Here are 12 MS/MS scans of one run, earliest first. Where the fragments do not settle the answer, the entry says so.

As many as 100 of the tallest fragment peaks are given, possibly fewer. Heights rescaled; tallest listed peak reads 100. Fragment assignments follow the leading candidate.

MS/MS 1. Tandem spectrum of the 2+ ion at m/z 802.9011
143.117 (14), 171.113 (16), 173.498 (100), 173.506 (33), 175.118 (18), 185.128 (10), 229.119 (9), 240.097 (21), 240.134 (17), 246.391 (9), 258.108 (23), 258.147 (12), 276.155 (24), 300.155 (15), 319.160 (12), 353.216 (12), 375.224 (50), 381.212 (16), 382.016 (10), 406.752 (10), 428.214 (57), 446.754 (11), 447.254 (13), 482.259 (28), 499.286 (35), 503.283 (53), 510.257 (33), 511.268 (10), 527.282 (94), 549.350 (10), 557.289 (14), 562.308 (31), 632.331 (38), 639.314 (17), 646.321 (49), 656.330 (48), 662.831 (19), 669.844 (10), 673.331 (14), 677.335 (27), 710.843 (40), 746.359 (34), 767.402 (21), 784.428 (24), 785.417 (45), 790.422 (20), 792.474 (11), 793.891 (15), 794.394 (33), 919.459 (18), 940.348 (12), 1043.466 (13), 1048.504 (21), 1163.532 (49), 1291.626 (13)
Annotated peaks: 175.12 is y1+ | 185.13 is b2+ | 557.29 is b5+ | 562.31 is y4+ | 646.32 is y10++ | 677.34 is y5+ | 710.84 is y11++ | 746.36 is y12++ | 790.42 is y6+ | 793.89 is p-H2O++ | 794.39 is p-NH3++ | 919.46 is y7+ | 1048.50 is y8+ | 1163.53 is y9+ | 1291.63 is y10+
Sequence: IAEKDEEIDQMKR (confidence 99%)
Modified residues: none | Share of listed intensity explained: 28%

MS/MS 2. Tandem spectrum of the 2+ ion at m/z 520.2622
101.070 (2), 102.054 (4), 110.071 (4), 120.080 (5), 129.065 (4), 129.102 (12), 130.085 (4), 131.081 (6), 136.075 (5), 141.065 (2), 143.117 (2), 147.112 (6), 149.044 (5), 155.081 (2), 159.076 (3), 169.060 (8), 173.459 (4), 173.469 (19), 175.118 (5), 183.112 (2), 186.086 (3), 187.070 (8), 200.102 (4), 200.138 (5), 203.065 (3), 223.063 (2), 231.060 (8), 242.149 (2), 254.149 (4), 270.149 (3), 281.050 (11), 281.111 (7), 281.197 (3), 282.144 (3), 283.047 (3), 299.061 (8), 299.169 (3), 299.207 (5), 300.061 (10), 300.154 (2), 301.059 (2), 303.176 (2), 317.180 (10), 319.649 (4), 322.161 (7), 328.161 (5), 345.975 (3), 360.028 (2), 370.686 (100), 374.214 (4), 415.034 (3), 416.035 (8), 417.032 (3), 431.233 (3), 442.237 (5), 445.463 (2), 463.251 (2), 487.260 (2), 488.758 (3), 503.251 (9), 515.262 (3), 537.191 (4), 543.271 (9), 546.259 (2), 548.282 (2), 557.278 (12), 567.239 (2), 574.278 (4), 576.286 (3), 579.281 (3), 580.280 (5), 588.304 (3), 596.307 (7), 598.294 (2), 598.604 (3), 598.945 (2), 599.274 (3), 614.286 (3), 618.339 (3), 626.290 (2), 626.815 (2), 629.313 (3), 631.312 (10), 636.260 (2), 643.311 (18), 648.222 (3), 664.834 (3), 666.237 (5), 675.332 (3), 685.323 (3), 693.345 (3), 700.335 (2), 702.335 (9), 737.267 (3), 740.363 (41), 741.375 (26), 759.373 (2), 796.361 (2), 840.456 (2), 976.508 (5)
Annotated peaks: 101.07 is Imm-Q | 102.05 is a1+ | 159.08 is a2+ | 169.06 is b2-H2O+ | 175.12 is y1+ | 187.07 is b2+ | 282.14 is b3-H2O+ | 300.15 is b3+ | 303.18 is y2+ | 322.16 is y5++ | 370.69 is y6++ | 431.23 is y3+ | 546.26 is y4+ | 626.29 is y5-NH3+ | 643.31 is y5+ | 740.36 is y6+
Sequence: EGIPPDQQR (confidence 99%)
Modified residues: none | Share of listed intensity explained: 35%

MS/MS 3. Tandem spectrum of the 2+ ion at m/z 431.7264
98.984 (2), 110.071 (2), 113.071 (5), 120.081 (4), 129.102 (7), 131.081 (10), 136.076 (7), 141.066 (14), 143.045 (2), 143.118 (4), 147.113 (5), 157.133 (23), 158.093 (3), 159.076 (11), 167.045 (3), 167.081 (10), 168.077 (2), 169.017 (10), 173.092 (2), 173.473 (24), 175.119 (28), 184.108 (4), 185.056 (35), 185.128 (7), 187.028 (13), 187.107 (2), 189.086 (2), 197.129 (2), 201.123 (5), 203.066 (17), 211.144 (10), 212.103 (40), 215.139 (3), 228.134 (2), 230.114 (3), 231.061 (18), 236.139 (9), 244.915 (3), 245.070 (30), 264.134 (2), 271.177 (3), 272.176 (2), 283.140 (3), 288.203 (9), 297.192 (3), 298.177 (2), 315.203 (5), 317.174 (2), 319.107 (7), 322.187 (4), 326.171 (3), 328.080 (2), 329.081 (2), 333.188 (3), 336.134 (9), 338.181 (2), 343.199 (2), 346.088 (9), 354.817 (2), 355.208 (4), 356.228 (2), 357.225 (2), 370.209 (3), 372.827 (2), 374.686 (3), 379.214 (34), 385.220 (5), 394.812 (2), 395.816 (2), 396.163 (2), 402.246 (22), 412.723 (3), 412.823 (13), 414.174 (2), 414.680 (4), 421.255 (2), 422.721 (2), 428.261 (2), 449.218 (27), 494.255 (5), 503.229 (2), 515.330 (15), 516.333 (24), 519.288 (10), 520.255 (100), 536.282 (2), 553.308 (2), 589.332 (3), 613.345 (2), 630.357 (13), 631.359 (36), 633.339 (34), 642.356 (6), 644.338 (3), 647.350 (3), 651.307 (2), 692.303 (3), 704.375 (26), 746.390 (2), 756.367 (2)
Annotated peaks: 131.08 is a2+ | 141.07 is b2-H2O+ | 158.09 is y1-NH3+ | 159.08 is b2+ | 175.12 is y1+ | 212.10 is b3-H2O+ | 230.11 is b3+ | 315.20 is a4+ | 317.17 is y5++ | 319.11 is y2-NH3+ | 336.13 is y2+ | 343.20 is b4+ | 422.72 is p-H2O++ | 449.22 is y3+ | 503.23 is y4-NH3+ | 520.26 is y4+ | 633.34 is y5+ | 704.38 is y6+
Sequence: GTAIAIC(cm)R (confidence 99%)
Modified residues: carboxymethylation on C7 | Share of listed intensity explained: 36%

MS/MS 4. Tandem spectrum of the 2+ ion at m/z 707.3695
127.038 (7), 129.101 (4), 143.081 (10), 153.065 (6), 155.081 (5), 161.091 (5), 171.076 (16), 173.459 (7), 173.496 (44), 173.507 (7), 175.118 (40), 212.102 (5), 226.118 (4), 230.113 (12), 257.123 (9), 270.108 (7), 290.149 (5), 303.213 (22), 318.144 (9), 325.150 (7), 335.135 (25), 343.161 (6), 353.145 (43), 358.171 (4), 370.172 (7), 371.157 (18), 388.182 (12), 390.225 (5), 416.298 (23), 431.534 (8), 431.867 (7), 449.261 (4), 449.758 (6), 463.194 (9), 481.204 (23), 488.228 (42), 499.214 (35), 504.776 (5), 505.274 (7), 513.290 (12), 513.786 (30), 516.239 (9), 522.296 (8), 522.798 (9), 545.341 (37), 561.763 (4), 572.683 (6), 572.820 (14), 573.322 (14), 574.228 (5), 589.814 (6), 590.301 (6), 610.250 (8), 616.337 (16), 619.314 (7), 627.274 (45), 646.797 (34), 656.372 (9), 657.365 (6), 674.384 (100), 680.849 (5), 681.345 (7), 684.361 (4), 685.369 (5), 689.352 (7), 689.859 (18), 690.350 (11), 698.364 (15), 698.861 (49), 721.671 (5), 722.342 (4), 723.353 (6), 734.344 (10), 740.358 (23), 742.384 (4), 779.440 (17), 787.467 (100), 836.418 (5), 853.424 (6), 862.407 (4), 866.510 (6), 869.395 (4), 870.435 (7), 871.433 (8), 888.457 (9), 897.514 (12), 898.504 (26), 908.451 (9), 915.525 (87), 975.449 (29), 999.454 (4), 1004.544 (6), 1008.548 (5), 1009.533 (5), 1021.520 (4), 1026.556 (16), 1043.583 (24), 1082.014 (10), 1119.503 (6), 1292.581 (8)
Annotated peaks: 155.08 is a2+ | 175.12 is y1+ | 212.10 is internal TQ-H2O | 230.11 is internal TQ | 257.12 is internal QQ | 270.11 is b3+ | 303.21 is y2+ | 343.16 is a4+ | 353.15 is b4-H2O+ | 358.17 is internal TQQ | 371.16 is b4+ | 388.18 is internal ASTQ | 416.30 is y3+ | 449.26 is y7-H2O++ | 449.76 is y7-NH3++ | 481.20 is b5-H2O+ | 499.21 is b5+ | 513.29 is y8-H2O++ | 513.79 is y8-NH3++ | 522.30 is y8++ | 522.80 is y8++ isotope | 545.34 is y4+ | 572.82 is y9++ | 573.32 is y9++ isotope | 610.25 is b6-NH3+ | 616.34 is y10++ | 627.27 is b6+ | 656.37 is y5-H2O+ | 674.38 is y5+ | 698.36 is p-H2O++ | 698.86 is p-NH3++ | 722.34 is b7-H2O+ | 740.36 is b7+ | 787.47 is y6+ | 869.40 is b8+ | 897.51 is y7-H2O+ | 898.50 is y7-NH3+ | 915.53 is y7+ | 1026.56 is y8-NH3+ | 1043.58 is y8+
Sequence: (pyro)-QASTQQIEELKR (confidence 99%)
Modified residues: cyclisation to pyroglutamate on the N-terminus | Share of listed intensity explained: 63%

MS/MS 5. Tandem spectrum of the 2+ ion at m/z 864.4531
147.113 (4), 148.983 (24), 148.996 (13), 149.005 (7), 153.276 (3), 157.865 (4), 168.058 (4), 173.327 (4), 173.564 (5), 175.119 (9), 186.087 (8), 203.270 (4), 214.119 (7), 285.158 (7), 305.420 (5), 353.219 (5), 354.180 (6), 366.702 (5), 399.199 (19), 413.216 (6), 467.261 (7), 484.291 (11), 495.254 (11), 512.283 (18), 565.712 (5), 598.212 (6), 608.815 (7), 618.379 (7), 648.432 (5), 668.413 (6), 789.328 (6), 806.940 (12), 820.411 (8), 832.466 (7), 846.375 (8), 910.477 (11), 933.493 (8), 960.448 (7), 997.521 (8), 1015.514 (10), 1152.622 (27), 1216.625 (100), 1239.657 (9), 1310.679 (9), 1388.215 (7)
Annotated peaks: 147.11 is y1+ | 186.09 is b2+ | 214.12 is internal NV | 285.16 is b3+ | 399.20 is b4+ | 467.26 is y8++ | 484.29 is a5+ | 495.25 is b5-NH3+ | 512.28 is b5+ | 608.82 is y11++ | 832.47 is y7+ | 1152.62 is y11-CH4SO+ | 1216.63 is y11+
Sequence: ANVNIPADTPLM(ox)LQSK (confidence 90%)
Modified residues: oxidation on M12 | Share of listed intensity explained: 50%

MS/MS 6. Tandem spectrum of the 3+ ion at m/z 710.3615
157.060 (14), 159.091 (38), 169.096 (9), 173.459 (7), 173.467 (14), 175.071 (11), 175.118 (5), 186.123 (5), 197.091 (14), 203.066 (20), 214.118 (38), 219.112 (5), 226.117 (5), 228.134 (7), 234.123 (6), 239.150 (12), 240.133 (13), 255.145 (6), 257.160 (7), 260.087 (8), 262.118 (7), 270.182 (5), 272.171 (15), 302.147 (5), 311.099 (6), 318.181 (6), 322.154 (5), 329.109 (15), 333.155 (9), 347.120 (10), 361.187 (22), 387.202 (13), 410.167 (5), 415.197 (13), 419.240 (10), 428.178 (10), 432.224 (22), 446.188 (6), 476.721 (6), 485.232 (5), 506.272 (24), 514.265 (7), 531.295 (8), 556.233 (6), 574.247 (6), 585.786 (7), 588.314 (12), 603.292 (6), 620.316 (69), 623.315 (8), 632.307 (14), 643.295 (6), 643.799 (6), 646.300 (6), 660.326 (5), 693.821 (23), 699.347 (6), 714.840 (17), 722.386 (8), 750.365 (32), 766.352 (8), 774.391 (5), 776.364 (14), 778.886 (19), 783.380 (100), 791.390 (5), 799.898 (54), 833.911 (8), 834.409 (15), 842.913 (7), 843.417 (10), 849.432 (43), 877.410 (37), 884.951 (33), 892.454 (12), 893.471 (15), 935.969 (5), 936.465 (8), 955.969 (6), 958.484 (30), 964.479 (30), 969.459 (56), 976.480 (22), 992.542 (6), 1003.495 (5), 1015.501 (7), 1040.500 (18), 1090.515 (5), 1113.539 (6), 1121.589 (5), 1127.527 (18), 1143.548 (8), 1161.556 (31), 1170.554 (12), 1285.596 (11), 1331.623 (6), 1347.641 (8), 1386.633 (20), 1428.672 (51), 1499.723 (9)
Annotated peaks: 186.12 is a2+ | 197.09 is b2-NH3+ | 214.12 is b2+ | 228.13 is internal GGI | 270.18 is internal AVV | 318.18 is internal FAV | 333.16 is internal NFA | 361.19 is b3+ | 415.20 is b4-NH3+ | 432.22 is b4+ | 514.27 is b5-NH3+ | 531.30 is b5+ | 585.79 is y12++ | 632.31 is y6+ | 643.30 is y13++ | 643.80 is y13++ isotope | 693.82 is y14++ | 750.37 is y15++ | 776.36 is y8+ | 791.39 is y16-NH3++ | 799.90 is y16++ | 849.43 is y17++ | 877.41 is y9+ | 884.95 is y18++ | 958.48 is y19++ | 976.48 is y10+ | 1015.50 is y20++ | 1113.54 is y11+ | 1170.55 is y12+ | 1285.60 is y13+ | 1386.63 is y14+ | 1499.72 is y15+
Sequence: VNFAVVITDGHVTGSPC(cm)GGIK (confidence 99%)
Modified residues: carboxymethylation on C17 | Share of listed intensity explained: 37%
Another precursor seems to contribute: SDGSVQKPGFSAWYNSFPR, charge 3, m/z 710.67; its peaks: 175.12 is y1+ | 203.07 is b2+ | 260.09 is b3+ | 272.17 is y2+ | 347.12 is b4+ | 419.24 is y3+ | 446.19 is b5+ | 506.27 is y4+ | 574.25 is b6+ | 620.32 is y5+ | 783.38 is y6+ | 969.46 is y7+ | 1040.50 is y8+ | 1090.52 is b11+ | 1127.53 is y9+ | 1161.56 is b12+ | 1331.62 is y11+ | 1347.64 is b13+ | 1428.67 is y12+

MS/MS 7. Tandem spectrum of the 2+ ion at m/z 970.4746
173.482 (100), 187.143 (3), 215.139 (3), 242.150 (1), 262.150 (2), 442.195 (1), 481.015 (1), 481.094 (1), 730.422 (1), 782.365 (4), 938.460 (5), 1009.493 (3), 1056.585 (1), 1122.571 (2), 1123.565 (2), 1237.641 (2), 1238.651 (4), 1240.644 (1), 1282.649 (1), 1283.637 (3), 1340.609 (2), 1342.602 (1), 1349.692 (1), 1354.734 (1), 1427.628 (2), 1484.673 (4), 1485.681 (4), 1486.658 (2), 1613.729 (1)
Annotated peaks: 187.14 is a2+ | 215.14 is b2+ | 262.15 is y2+ | 782.37 is y6+ | 938.46 is y8+ | 1009.49 is y9+ | 1122.57 is y10+ | 1340.61 is y12+ | 1427.63 is y13+ | 1484.67 is y14+ | 1485.68 is y14+ isotope
Sequence: TLLQGSGC(cm)LAGVYLEDSR (confidence 99%)
Modified residues: carboxymethylation on C8 | Share of listed intensity explained: 20%

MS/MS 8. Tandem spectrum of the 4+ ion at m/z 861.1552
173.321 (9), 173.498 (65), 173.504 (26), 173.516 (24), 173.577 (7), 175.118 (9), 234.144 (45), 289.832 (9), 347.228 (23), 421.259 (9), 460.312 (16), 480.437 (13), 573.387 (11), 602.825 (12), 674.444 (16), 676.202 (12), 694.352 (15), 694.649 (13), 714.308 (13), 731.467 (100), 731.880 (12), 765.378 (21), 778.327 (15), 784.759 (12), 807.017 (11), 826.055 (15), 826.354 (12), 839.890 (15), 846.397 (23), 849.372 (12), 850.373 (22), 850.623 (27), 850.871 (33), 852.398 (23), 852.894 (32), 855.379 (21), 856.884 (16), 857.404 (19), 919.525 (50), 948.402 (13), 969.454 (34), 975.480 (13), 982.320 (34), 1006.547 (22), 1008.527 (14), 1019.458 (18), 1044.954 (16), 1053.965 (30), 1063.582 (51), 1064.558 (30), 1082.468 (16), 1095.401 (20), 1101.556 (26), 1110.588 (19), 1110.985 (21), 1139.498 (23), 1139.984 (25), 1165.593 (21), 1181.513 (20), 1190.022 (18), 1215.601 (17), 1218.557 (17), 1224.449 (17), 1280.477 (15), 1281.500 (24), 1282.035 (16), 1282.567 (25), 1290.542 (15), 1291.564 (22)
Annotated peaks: 234.14 is y2+ | 347.23 is y3+ | 460.31 is y4+ | 573.39 is y5+ | 602.83 is y13-NH3++ | 674.44 is y6+ | 731.47 is y7+ | 856.88 is p-NH3++++ | 919.53 is y9+ | 982.32 is b8+ | 1006.55 is y10+ | 1044.95 is b18-H2O++ | 1053.97 is b18++ | 1063.58 is y11+ | 1082.47 is b19++ | 1095.40 is b9+ | 1101.56 is y23-NH3++ | 1110.99 is b20++ | 1139.50 is b21++ | 1165.59 is y24-NH3++ | 1181.51 is b22-NH3++ | 1190.02 is b22++ | 1280.48 is b11+ | 1282.04 is b25-NH3++ | 1290.54 is b25++
Sequence: KEAESC(cm)DC(cm)LQGFQLTHSLGGGTGSGMGTLLISK (confidence 99%)
Modified residues: carboxymethylation on C6 and carboxymethylation on C8 | Share of listed intensity explained: 44%

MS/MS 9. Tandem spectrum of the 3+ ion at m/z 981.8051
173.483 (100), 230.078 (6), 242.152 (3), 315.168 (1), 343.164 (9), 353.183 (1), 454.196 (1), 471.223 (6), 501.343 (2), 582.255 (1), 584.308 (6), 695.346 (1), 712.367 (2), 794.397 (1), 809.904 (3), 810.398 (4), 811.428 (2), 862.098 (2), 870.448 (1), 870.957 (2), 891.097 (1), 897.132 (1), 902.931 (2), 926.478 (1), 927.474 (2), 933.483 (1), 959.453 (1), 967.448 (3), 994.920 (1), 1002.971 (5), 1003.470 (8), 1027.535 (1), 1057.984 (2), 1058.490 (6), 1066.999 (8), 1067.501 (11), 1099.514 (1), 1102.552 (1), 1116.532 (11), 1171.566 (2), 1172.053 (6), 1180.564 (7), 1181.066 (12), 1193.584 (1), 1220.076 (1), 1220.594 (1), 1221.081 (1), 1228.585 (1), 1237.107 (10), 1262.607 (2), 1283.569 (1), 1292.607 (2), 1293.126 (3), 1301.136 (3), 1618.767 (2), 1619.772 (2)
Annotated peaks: 230.08 is b2+ | 242.15 is internal LQ | 315.17 is a3+ | 343.16 is b3+ | 454.20 is b4-NH3+ | 471.22 is b4+ | 501.34 is y4+ | 584.31 is b5+ | 695.35 is b6-NH3+ | 712.37 is b6+ | 902.93 is y16++ | 933.48 is y7+ | 967.45 is y17++ | 1002.97 is y18++ | 1003.47 is y18++ isotope | 1057.98 is y19-H2O++ | 1058.49 is y19-NH3++ | 1067.00 is y19++ | 1067.50 is y19++ isotope | 1116.53 is y20++ | 1171.57 is y21-H2O++ | 1172.05 is y21-NH3++ | 1180.56 is y21++ | 1181.07 is y21++ isotope | 1193.58 is b11-NH3+ | 1228.59 is y22-NH3++ | 1237.11 is y22++ | 1262.61 is y10+ | 1301.14 is y23++
Sequence: NDLQLQVQAEADGLADAEERC(cm)DQLIK (confidence 99%)
Modified residues: carboxymethylation on C21 | Share of listed intensity explained: 50%

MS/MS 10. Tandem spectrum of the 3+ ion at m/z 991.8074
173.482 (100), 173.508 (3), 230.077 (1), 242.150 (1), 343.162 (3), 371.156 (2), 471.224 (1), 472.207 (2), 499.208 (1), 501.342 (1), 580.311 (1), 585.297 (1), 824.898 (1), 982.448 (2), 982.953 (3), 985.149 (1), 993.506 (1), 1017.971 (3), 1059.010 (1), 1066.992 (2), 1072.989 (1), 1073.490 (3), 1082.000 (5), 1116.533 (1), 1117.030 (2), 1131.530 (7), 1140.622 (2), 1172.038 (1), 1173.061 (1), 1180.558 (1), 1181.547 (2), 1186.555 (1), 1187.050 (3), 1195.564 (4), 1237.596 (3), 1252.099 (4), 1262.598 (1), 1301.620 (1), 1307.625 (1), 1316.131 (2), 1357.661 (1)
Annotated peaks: 230.08 is b2+ | 343.16 is b3+ | 471.22 is b4+ | 501.34 is y4+ | 824.90 is y14++ | 982.45 is y17++ | 982.95 is y17++ isotope | 993.51 is b9-NH3+ | 1017.97 is y18++ | 1072.99 is y19-H2O++ | 1073.49 is y19-NH3++ | 1082.00 is y19++ | 1131.53 is y20++ | 1186.56 is y21-H2O++ | 1187.05 is y21-NH3++ | 1195.56 is y21++ | 1252.10 is y22++ | 1262.60 is y10+ | 1307.63 is b12-H2O+ | 1316.13 is y23++
Sequence: NDLQLQVQAEADSLADAEERC(cm)DQLIK (confidence 90%)
Modified residues: carboxymethylation on C21 | Share of listed intensity explained: 28%

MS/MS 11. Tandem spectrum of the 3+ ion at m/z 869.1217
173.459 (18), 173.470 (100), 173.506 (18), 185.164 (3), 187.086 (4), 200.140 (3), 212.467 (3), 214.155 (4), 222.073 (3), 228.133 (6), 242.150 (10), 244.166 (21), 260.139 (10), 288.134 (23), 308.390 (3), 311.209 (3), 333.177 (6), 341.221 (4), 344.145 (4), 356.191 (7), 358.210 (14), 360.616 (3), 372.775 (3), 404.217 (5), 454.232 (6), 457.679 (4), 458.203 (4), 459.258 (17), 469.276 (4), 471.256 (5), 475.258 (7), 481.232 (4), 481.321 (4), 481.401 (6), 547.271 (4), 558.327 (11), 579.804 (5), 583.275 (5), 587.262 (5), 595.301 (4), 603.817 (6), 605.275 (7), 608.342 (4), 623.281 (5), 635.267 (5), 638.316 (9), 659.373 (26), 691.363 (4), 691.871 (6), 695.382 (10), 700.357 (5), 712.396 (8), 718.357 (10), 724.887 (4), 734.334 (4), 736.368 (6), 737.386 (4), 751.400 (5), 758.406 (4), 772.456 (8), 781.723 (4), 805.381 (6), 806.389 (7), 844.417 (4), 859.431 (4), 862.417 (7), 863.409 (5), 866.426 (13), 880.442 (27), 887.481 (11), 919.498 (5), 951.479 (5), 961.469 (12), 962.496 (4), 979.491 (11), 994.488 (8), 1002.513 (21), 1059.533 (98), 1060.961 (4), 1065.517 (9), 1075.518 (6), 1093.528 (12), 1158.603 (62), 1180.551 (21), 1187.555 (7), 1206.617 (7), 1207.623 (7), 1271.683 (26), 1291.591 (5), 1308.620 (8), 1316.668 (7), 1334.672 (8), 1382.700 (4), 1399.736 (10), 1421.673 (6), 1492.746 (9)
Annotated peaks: 200.14 is internal NI-CO | 214.16 is internal IQ-CO | 228.13 is internal NI | 242.15 is internal IQ | 244.17 is y2+ | 260.14 is a2+ | 288.13 is b2+ | 341.22 is internal QIV | 356.19 is internal NIQ | 358.21 is y3+ | 458.20 is b4-H2O+ | 459.26 is y4+ | 469.28 is internal NIQI | 558.33 is y5+ | 579.80 is y11++ | 605.28 is b5-H2O+ | 623.28 is b5+ | 659.37 is y6+ | 691.36 is y13-H2O++ | 691.87 is y13-H2O++ isotope | 718.36 is b6-H2O+ | 736.37 is b6+ | 772.46 is y7+ | 805.38 is b7-H2O+ | 862.42 is b8-H2O+ | 887.48 is y8+ | 961.47 is b9-H2O+ | 979.49 is b9+ | 1002.51 is y9+ | 1059.53 is y10+ | 1075.52 is b10-H2O+ | 1093.53 is b10+ | 1158.60 is y11+ | 1206.62 is b11+ | 1207.62 is b11+ isotope | 1271.68 is y12+ | 1316.67 is b12-H2O+ | 1334.67 is b12+ | 1399.74 is y13+
Sequence: TWTSFLSGVNIQIVGDDLTVTNPK (confidence 99%)
Modified residues: none | Share of listed intensity explained: 53%
Another precursor seems to contribute: DDLSGFVDPGLALQDAQDLYAAGEK, charge 3, m/z 870.09; its peaks: 333.18 is y3+ | 344.15 is b3+ | 404.22 is y4+ | 635.27 is b6+ | 638.32 is y6+ | 734.33 is b7+ | 751.40 is y7+ | 866.43 is y8+ | 994.49 is y9+ | 1065.52 is y10+ | 1180.55 is y11+ | 1187.56 is b12+

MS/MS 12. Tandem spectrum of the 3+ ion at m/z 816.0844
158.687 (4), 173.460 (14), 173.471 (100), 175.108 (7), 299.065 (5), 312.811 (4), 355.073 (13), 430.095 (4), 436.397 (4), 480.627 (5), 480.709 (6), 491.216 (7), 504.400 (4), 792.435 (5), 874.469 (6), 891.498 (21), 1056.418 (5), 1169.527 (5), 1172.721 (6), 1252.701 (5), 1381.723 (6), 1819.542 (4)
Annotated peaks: 175.11 is y2+ | 792.44 is b8+ | 874.47 is b9-NH3+ | 891.50 is b9+ | 1381.72 is b13+
Sequence: GPAPLNLEVPTYEFTSDDLVIVG (confidence 60%) or something else (confidence 40%)

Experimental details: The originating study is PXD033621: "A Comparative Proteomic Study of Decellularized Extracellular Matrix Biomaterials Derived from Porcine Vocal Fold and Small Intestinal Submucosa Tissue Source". Source species: Sus scrofa. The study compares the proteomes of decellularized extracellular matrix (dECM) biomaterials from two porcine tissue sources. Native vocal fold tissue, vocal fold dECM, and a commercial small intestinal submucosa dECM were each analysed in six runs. Recorded for this sample: material: vocal fold; treatment: native (not decellularized). Cleavage enzyme: trypsin. For these measurements the instrument was Orbitrap Fusion.